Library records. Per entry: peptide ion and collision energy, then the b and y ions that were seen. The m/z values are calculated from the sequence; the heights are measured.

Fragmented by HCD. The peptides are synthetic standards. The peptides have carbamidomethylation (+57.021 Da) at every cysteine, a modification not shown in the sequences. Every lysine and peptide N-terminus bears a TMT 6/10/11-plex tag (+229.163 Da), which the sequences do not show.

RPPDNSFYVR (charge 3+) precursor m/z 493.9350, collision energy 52
175.119 100 y1+
193.639 6 b1++
242.166 6 b2++
274.187 19 y2+
290.692 6 b3++
348.206 68 b4++
386.271 12 b1+
405.227 19 b5++
437.251 21 y3+
448.743 11 b6++
522.277 2 b7++
584.319 6 y4+
671.351 4 y5+
695.404 4 b4+
785.394 6 y6+
809.447 2 b5+
896.479 2 b6+
900.421 2 y7+
997.474 2 y8+
1094.526 1 y9+

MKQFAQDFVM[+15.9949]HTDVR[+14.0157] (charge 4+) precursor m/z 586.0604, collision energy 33
189.135 7 y1+
288.203 58 y2+
321.172 9 y5++
359.738 2 b2++
361.211 1 b1+
394.690 7 y6++
403.230 7 y3+
423.767 8 b3++
444.224 3 y7++
497.301 12 b4++
504.278 18 y4+
517.758 7 y8++
532.820 18 b5++
596.849 9 b6++
613.321 3 b11+++
641.337 23 y5+
647.004 3 b12+++
654.363 100 b7++
685.346 23 b13+++
727.897 47 b8++
777.431 27 b9++
788.372 10 y6+
850.949 8 b10++
887.440 1 y7+

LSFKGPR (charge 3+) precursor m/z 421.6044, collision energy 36
175.119 53 y1+
272.172 12 y2+
329.193 21 y3+
343.254 32 b1+
343.729 3 y4++
417.263 9 y5++
430.286 51 b2+
460.779 36 y6++
467.810 81 b4++
496.321 100 b5++
577.355 12 b3+
686.451 3 y4+
833.519 6 y5+
920.552 9 y6+

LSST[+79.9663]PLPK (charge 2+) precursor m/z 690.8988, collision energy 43
343.254 26 b1+
376.276 25 y1+
430.286 16 b2+
473.328 100 y2+
517.318 5 b3+
586.413 3 y3+
683.465 11 y4+

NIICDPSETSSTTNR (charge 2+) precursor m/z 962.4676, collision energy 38
175.119 22 y1+
289.162 5 y2+
344.213 100 b1+
390.210 5 y3+
457.297 67 b2+
491.257 3 y4+
570.381 31 b3+
578.289 4 y5+
665.321 4 y6+
730.412 9 b4+
766.369 11 y7+
845.439 57 b5+
895.412 2 y8+
982.444 2 y9+
1029.524 2 b7+
1079.496 90 y10+
1158.566 3 b8+
1194.523 2 y11+
1354.554 5 y12+
1467.638 4 y13+
1580.722 1 y14+

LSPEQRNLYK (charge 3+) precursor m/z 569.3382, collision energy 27
343.254 5 b1+
376.276 8 y1+
430.286 4 b2+
470.774 9 b6++
525.817 100 y6++
527.796 3 b7++
539.339 8 y2+
584.338 2 b8++
638.864 3 y8++
652.423 3 y3+
656.382 26 b4+
665.869 2 b9++
682.380 6 y9++
766.466 3 y4+

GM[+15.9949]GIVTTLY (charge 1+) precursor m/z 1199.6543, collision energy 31
287.192 12 b1+
434.227 14 b2+
491.249 20 b3+
604.333 100 b4+
703.401 80 b5+
804.449 61 b6+
905.496 73 b7+
1018.580 45 b8+